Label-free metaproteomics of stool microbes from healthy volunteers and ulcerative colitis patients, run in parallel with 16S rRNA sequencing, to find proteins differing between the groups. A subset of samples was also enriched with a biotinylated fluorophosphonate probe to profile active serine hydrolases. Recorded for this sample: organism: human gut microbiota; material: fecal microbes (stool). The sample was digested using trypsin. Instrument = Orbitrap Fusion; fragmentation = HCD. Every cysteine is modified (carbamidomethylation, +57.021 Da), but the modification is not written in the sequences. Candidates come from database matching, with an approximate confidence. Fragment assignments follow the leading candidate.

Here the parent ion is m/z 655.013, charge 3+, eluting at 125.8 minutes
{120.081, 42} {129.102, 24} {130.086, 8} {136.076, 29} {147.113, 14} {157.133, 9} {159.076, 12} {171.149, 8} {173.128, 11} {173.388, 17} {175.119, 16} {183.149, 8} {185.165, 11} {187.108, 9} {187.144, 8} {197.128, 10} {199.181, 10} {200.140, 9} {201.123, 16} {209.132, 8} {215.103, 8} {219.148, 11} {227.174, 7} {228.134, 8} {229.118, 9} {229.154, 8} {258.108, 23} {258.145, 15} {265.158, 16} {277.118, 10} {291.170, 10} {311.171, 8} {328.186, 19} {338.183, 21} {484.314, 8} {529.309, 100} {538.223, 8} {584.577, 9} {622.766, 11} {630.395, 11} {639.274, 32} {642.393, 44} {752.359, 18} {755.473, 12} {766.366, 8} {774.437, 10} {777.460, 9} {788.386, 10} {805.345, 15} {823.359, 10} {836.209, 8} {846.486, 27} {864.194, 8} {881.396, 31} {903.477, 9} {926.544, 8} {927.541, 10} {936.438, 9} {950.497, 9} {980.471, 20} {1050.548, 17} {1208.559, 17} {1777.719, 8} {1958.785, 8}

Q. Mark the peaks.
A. 175.119 y1 +R, 529.309 y5, 265.158 y5 2+, 642.393 y6 +L, 755.473 y7 +I, 926.544 y9 +GN, 538.223 b5, 639.274 b6 +T, 823.359 b8 +PS, 936.438 b9 +L, 1208.559 b12 +TGN, 805.345 b8-H2O, 258.145 GVT internal

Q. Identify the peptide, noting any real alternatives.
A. DGHVETPSLTGNILPGVTR
ID confidence: 0.99
Could also be: none found

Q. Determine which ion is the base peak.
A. Ion: y5. m/z: 529.309. Corresponds to the last 5 residues (PGVTR), charge 1+.

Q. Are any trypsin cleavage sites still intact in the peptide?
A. No.